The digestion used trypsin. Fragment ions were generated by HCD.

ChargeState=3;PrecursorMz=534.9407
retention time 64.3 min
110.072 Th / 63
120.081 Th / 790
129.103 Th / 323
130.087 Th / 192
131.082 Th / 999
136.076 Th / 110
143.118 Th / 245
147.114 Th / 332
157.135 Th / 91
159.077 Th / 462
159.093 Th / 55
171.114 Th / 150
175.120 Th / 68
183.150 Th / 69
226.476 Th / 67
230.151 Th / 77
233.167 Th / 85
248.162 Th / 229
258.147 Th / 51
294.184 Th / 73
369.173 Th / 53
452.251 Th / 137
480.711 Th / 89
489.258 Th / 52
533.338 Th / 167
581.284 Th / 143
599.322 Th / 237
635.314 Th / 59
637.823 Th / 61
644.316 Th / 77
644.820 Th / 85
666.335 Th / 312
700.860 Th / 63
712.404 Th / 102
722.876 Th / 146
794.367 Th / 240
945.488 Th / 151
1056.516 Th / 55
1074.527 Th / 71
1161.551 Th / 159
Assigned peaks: 147.114 y1 +K, 248.162 y2 +T, 452.251 y4 +GF, 599.322 y5 +F, 712.404 y6 +L, 1074.527 y10, 1161.551 y11 +S, 581.284 y11^2, 637.823 y12^2 +L, 666.335 y13^2 +G, 722.876 y14^2 +L, 159.077 b2 +SA, 794.367 b9, 129.103 y1-H2O, 130.087 y1-NH3, 230.151 y2-H2O, 1056.516 y10-H2O, 131.082 a2, 143.118 internal LG-CO, 171.114 internal LG, 258.147 internal GLS, 120.081 Imm-F
Match: SALGLSEGGPLFGFTK with a sodium ion in place of a proton (+21.982 Da); the site is not settled
Confidence: very likely, 90%
Other candidates: none
Observed mass: 1601.800 Da